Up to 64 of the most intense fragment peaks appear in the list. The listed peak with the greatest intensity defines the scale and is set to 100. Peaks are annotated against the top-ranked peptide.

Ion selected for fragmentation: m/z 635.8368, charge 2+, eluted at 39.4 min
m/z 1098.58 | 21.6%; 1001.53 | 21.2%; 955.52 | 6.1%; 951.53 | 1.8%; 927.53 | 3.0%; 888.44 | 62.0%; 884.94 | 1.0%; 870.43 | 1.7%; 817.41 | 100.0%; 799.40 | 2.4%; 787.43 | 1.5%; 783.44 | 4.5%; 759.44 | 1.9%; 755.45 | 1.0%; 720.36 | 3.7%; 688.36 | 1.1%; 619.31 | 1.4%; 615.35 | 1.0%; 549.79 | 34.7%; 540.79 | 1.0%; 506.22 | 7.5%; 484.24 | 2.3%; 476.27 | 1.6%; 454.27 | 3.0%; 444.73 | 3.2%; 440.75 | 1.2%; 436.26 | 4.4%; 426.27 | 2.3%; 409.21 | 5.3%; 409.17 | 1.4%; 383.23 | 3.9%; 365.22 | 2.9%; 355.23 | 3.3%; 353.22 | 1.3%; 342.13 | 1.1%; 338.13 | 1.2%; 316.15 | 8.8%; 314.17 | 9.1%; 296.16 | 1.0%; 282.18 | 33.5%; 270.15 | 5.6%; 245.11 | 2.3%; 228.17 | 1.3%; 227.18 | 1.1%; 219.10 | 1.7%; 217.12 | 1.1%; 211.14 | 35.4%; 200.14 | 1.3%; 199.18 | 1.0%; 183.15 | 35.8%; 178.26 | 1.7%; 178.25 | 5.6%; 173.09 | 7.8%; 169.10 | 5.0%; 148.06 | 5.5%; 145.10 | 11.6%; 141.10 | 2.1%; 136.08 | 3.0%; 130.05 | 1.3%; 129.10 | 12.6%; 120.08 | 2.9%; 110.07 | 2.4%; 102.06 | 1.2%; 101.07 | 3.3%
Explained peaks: nothing assigned
Match: unassigned

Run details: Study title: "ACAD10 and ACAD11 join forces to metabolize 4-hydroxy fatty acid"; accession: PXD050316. Species of origin: Homo sapiens. The study examines how ACAD10 and ACAD11 metabolize 4-hydroxy fatty acids and how ACAD10 is internally cleaved during maturation. This dataset contains proteomic analysis of HA-tagged ACAD10 pulled down from HepG2 cells, used to map the internal cleavage site of ACAD10 by searching with trypsin or GluC (semi-specific) digestion settings. Conditions of this sample: material: cell lysate affinity pull-down; extract: anti-HA pull-down. The proteins had been digested by Glu-C. Run on Orbitrap Fusion Lumos, fragmented with HCD.